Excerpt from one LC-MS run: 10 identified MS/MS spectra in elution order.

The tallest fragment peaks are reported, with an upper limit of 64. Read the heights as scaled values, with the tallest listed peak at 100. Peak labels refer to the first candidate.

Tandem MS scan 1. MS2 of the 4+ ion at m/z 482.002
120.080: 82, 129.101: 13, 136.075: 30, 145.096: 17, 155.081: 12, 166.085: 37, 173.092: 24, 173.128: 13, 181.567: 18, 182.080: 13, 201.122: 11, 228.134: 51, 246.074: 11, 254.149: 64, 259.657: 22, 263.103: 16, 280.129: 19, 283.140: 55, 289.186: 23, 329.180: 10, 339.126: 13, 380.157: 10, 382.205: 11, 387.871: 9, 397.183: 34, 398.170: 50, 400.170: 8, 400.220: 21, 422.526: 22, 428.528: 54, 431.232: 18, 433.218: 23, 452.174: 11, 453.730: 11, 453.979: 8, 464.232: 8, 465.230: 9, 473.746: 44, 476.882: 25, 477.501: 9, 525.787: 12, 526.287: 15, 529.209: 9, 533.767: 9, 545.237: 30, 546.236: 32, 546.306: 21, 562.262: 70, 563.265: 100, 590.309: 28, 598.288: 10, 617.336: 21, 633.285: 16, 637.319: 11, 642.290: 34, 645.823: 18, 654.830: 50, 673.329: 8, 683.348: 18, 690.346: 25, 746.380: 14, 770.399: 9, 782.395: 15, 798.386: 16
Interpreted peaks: y5 (637.319); y8 2+ (525.787); y9 2+ (590.309); y10 2+ (654.830); y11 2+ (690.346); b3 (433.218); b4 (546.306); b5 (617.336); b6 (746.380); y3-NH3 (400.220); y10-H2O 2+ (645.823); prec-H2O 4+ (477.501); imm. F (120.080); imm. Y (136.075); y8 2+ iso1 (526.287)
Suggested sequence: FRELAEEKREGYERL - fairly confident

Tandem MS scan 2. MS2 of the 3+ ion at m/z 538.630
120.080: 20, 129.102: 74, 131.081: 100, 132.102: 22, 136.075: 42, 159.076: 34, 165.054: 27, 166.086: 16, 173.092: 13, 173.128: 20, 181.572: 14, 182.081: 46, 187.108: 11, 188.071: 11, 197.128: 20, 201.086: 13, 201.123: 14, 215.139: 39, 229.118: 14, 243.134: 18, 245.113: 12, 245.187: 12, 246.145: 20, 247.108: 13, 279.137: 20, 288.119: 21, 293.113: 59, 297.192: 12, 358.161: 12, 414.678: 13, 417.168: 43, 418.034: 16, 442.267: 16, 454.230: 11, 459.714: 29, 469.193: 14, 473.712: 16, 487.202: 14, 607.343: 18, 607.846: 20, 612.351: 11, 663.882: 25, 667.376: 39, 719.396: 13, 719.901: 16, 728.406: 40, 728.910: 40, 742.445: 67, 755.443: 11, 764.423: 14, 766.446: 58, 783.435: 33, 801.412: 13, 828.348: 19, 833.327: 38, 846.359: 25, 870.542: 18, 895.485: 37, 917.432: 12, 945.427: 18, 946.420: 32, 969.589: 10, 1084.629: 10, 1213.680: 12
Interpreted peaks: y1 (132.102); y2 (246.145); y7 (742.445); y8 (870.542); y10 (1084.629); y11 (1213.680); y11 2+ (607.343); y12 2+ (663.882); y13 2+ (728.406); b2 (159.076); b3 (288.119); y2-NH3 (229.118); y13-H2O 2+ (719.396); a2 (131.081); int KPA (297.192); int IED (358.161); int EIED (487.202); y11 2+ iso1 (607.846); y13-H2O 2+ iso1 (719.901); y13 2+ iso1 (728.910)
Suggested sequence: SAEIEDVKPAKTVNI - confident

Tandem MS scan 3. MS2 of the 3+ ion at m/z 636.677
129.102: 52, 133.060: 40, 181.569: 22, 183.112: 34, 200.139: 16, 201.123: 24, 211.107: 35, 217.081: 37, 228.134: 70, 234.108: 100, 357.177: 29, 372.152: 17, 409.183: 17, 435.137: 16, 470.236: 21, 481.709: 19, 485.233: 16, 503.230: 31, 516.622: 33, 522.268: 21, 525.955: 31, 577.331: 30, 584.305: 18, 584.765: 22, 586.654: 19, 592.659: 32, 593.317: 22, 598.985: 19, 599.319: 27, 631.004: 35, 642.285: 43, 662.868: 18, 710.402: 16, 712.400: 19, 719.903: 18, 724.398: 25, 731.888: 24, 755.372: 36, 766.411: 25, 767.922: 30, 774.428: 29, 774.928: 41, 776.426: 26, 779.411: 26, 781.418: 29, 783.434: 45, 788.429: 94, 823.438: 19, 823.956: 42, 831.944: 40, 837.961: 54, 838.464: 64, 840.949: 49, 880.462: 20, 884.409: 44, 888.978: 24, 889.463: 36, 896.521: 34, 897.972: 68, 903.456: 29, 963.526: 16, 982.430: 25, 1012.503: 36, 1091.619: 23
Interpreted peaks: y1 (133.060); y2 (234.108); y4 (470.236); y6 (642.285); y7 (755.372); y8 (884.409); y9 (1012.503); y12 2+ (662.868); y14 2+ (776.426); y15 2+ (840.949); y16 2+ (897.972); y16 3+ (598.985); b2 (228.134); b3 (357.177); b4 (485.233); b5 (584.305); b6 (712.400); b7 (783.434); b8 (896.521); b10 2+ (577.331); b13 2+ (719.903); b14 2+ (788.429); b15 2+ (837.961); y2-NH3 (217.081); y14-NH3 2+ (767.922); y15-H2O 2+ (831.944); y16-NH3 2+ (889.463); b2-NH3 (211.107); b7-NH3 (766.411); a2 (200.139); prec-NH3 3+ (631.004); int VT-H2O (183.112); int VT (201.123); int NEQ (372.152); int GDHV (409.183); y16 3+ iso1 (599.319); b15 2+ iso1 (838.464)
Suggested sequence: LNEQVKAIKELGDHVTN - fairly confident

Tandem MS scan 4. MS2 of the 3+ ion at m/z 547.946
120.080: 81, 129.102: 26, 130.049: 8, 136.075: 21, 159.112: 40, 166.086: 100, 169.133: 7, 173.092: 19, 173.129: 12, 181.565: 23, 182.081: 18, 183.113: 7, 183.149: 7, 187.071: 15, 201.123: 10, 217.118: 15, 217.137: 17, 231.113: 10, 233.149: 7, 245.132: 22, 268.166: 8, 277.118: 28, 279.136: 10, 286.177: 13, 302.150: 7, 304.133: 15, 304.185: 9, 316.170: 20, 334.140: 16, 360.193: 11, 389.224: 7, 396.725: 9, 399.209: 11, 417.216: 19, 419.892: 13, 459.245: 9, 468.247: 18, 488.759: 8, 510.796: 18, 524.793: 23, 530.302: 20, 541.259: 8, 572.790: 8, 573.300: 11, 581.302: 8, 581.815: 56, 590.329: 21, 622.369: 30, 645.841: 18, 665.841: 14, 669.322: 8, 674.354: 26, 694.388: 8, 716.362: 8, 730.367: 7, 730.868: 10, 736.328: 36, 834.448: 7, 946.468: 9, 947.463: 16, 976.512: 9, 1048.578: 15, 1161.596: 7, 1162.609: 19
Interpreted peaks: y1 (166.086); b6 (622.369); b8 (834.448); b9 2+ (468.247); b10 (1048.578); b10 2+ (524.793); b11 (1162.609); b11 2+ (581.815); b12 2+ (645.841); b13 2+ (674.354); y2-H2O (277.118); y3-H2O (334.140); b9-H2O 2+ (459.245); b11-NH3 2+ (573.300); b13-NH3 2+ (665.841); b14-NH3 2+ (730.367); a2 (159.112); int GE (187.071); int PDTLN (541.259); int PDTLNQ (669.322); imm. F (120.080); b14-NH3 2+ iso1 (730.868)
Suggested sequence: SVKLGHPDTLNQGEF - confident

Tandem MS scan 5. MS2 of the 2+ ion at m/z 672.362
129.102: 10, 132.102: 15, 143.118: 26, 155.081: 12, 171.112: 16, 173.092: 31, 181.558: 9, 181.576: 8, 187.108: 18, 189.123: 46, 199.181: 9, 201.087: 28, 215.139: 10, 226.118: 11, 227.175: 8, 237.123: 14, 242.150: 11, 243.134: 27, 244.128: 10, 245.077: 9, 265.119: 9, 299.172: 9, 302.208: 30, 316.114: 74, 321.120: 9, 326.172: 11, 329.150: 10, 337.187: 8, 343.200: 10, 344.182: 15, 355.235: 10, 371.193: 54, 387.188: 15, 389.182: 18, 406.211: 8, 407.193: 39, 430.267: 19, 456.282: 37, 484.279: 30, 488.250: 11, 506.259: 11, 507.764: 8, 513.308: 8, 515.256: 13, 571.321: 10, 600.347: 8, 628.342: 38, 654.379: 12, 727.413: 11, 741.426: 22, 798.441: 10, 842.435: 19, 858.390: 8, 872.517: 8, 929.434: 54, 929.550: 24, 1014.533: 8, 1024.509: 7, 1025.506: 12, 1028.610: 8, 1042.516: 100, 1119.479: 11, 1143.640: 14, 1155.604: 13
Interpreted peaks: y1 (132.102); y2 (189.123); y3 (302.208); y9 (872.517); y10 (929.550); y11 (1028.610); y12 (1143.640); b2 (201.087); b3 (316.114); b9 (858.390); b10 (929.434); b11 (1042.516); b12 (1155.604); y2-H2O (171.112); b11-H2O (1024.509); a2 (173.092); int II-CO (199.181); int VGS-H2O (226.118); int II (227.175); int GAI (242.150); int VGS (244.128); int ED (245.077); int GAII (355.235)
Suggested sequence: AEDVGSNKGAIIGL - confident

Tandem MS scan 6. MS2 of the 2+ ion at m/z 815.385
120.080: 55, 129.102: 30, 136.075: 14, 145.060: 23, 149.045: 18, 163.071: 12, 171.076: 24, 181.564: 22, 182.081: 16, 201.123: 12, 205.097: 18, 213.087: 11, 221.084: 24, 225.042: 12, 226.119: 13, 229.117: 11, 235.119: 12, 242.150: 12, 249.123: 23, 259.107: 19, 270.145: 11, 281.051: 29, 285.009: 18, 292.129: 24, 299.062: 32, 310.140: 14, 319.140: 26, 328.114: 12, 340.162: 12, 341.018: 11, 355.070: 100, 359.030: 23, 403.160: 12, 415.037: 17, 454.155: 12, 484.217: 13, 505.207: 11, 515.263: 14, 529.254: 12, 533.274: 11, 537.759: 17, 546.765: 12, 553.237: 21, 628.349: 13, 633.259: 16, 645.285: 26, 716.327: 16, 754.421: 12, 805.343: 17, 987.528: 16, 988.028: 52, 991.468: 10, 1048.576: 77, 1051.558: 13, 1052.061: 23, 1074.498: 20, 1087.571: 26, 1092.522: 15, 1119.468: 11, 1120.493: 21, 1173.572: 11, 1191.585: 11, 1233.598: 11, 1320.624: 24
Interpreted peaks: y2 (163.071); y3 (310.140); b4 (533.274); b8 (991.468); b9 (1092.522); b9 2+ (546.765); b10 (1191.585); b11 (1320.624); y2-H2O (145.060); y3-H2O (292.129); b2-H2O (259.107); b4-H2O (515.263); b5-H2O (628.349); b9-H2O (1074.498); b9-H2O 2+ (537.759); b10-H2O (1173.572); a2 (249.123); imm. F (120.080)
Suggested sequence: EFKQITEDTVEFGS - fairly confident

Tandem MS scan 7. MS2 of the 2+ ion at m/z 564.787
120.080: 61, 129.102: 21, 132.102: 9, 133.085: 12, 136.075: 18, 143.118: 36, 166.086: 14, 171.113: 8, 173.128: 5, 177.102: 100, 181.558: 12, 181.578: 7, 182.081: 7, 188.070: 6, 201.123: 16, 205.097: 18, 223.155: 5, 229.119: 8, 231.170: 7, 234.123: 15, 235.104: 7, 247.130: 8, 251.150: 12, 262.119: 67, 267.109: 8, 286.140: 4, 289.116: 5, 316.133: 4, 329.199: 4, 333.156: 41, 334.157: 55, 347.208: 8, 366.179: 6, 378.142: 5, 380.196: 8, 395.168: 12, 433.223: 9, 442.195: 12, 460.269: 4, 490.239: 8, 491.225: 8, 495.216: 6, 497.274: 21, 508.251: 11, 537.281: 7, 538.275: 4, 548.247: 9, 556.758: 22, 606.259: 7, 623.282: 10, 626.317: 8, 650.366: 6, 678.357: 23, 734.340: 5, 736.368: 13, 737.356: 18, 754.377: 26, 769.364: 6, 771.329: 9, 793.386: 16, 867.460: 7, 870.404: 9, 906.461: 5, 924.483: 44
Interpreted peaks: y1 (132.102); y2 (247.130); y4 (497.274); y5 (626.317); y6 (754.377); y7 (867.460); y8 (924.483); b2 (205.097); b3 (262.119); b7 (769.364); y2-H2O (229.119); y6-H2O (736.368); y6-NH3 (737.356); y8-H2O (906.461); b9-H2O 2+ (490.239); a2 (177.102); a3 (234.123); int GI-CO (143.118); int GI (171.113); int HI-CO (223.155); int HI (251.150); int EH (267.109); int HID (366.179); int EHI (380.196); int QEH (395.168); int IQEH (508.251); imm. F (120.080)
Suggested sequence: GFGIQEHIDL - confident

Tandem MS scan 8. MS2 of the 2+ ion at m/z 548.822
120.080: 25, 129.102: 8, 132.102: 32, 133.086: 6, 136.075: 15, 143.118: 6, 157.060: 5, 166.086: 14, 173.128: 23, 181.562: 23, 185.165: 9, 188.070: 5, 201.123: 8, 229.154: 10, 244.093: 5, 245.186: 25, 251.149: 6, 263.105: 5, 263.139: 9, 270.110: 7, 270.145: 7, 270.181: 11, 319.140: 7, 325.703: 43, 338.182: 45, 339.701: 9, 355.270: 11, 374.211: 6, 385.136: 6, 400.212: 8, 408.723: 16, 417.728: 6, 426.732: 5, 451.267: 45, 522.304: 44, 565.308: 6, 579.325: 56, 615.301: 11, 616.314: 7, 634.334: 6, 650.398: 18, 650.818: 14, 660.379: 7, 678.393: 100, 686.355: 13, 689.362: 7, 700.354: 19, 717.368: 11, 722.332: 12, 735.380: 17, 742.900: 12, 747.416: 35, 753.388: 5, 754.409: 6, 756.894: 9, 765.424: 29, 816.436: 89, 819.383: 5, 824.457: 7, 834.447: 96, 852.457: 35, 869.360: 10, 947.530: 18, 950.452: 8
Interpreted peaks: y1 (132.102); y2 (245.186); b2 (201.123); b3 (338.182); b4 (451.267); b5 (522.304); b6 (579.325); b7 (678.393); b7 2+ (339.701); b8 (765.424); b9 (852.457); b9 2+ (426.732); b7-H2O (660.379); b8-H2O (747.416); b8-H2O 2+ (374.211); b9-H2O (834.447); b9-H2O 2+ (417.728); b10-H2O (947.530); a2 (173.128); a7 (650.398); a9 (824.457); int LH (251.149)
Suggested sequence: SLHLAGVSSIL - confident

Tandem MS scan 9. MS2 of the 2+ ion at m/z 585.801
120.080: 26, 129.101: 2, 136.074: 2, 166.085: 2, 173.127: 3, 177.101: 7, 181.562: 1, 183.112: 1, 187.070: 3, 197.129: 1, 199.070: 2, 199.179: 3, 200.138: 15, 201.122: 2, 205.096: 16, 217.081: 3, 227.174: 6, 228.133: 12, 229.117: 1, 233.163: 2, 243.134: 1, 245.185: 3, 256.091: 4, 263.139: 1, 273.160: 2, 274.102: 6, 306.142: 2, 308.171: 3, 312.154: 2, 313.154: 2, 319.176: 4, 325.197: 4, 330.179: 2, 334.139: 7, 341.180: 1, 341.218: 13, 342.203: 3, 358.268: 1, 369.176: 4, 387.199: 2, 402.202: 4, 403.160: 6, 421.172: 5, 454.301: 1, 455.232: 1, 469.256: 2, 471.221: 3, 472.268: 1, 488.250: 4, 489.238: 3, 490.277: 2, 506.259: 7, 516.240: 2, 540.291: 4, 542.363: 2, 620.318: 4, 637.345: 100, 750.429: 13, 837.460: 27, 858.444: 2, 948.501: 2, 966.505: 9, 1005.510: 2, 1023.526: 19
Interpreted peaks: y1 (166.085); y2 (313.154); y3 (469.256); y4 (540.291); y5 (637.345); y5 2+ (319.176); y6 (750.429); y7 (837.460); y8 (966.505); y9 (1023.526); b2 (205.096); b3 (334.139); b4 (421.172); b8 (858.444); b9 (1005.510); y5-NH3 (620.318); y8-H2O (948.501); b4-H2O (403.160); b5-H2O (516.240); a2 (177.101); a3 (306.142); int SL-CO (173.127); int SL-H2O (183.112); int GE (187.070); int ES-H2O (199.070); int SL (201.122); int ES (217.081); int GES-H2O (256.091); int GES (274.102); int PAR (325.197); int PARF (472.268); imm. F (120.080)
Suggested sequence: FGESLPARFF - confident

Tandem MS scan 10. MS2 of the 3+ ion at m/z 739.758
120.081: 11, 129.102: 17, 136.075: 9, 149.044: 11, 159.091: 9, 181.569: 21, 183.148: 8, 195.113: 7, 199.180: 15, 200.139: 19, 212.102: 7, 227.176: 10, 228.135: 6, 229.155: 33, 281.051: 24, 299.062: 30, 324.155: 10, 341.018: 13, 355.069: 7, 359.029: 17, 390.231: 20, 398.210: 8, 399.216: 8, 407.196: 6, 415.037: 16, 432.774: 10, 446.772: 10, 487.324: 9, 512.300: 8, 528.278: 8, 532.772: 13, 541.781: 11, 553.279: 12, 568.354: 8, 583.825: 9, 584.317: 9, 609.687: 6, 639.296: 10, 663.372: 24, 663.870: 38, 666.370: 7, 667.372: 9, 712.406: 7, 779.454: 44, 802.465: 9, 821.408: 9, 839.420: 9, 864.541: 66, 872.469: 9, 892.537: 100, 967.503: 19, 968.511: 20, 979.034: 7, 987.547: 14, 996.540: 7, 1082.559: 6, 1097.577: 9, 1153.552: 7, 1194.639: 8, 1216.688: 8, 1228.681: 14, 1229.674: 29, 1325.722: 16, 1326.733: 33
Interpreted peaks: y4 (487.324); y7 (802.465); y11 (1228.681); y12 (1325.722); y12 2+ (663.372); b2 (227.176); b5 (568.354); b7 (779.454); b7 2+ (390.231); b8 (892.537); b8 2+ (446.772); y18-NH3 2+ (987.547); a2 (199.180); a8 (864.541); int PPE (324.155); int PPETVD (639.296); y12 2+ iso1 (663.870)
Suggested sequence: ILARNPNLPPETVDSLKNIL - fairly confident

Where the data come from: Derived from Homo sapiens. The study determines cryo-EM structures of assembled TDP-43 filaments from prefrontal cortex of individuals with type A FTLD-TDP. Mass spectrometry of the sarkosyl-insoluble, pronase-treated filament fraction was used to identify post-translational modifications of assembled TDP-43. The two runs are STAGE-tip fractions of chymotryptic digests; there is no control group. Enzymatic digestion was performed using chymotrypsin. Mass spectrometer: Orbitrap Eclipse. Fragmentation method: HCD.